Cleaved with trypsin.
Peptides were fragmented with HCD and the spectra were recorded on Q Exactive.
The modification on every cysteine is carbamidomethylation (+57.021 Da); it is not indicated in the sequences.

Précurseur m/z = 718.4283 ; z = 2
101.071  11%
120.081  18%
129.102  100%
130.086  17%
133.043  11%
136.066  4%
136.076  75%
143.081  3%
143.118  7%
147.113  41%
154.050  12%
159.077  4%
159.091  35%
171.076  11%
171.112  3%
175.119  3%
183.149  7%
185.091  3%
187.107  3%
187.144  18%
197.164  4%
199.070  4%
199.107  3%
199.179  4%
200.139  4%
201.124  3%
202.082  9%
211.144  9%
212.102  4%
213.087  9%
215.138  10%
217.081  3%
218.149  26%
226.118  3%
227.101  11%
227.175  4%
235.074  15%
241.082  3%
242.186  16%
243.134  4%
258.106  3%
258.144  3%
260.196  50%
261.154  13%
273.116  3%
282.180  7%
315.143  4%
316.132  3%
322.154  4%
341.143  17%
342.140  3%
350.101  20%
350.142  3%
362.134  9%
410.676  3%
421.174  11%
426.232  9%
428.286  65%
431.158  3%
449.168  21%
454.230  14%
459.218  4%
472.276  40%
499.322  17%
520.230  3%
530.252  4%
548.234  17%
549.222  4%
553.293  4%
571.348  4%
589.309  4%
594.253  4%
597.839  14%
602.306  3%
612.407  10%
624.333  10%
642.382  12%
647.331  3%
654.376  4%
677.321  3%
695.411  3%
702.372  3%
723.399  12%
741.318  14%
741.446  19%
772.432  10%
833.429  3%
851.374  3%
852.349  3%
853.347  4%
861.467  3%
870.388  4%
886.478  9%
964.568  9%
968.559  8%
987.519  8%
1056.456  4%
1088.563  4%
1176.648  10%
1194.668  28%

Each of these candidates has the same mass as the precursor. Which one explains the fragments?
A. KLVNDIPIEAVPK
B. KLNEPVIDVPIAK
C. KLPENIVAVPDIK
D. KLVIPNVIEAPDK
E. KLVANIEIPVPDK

KLPENIVAVPDIK, option C. Matched b and y ions stand at 5 for A, 8 for B, 14 for C, 5 for D and 5 for E.

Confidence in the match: 99%
Ions assigned:
mz,ion
129.102,y1-18
130.086,y1-17
147.113,y1
242.186,b2
260.196,y2
341.143,int PEN
454.230,int LPEN
472.276,y4
553.293,int PENIV
571.348,y5
597.839,y11(2+)
624.333,int PENIVA
642.382,y6
654.376,y12(2+)
695.411,b6
741.446,y7
964.568,b9
968.559,y9
1176.648,b11
1194.668,y11
Probably co-isolated: SM[+15.9949]DVVSNASCTTNCLAPLAK, charge 3, m/z 719.00; its peaks: y2 218.149, b2 235.074, b3 350.101, y4 428.286, b4 449.168, y5 499.322, b5 548.234, y6 612.407, y7 772.432, y8 886.478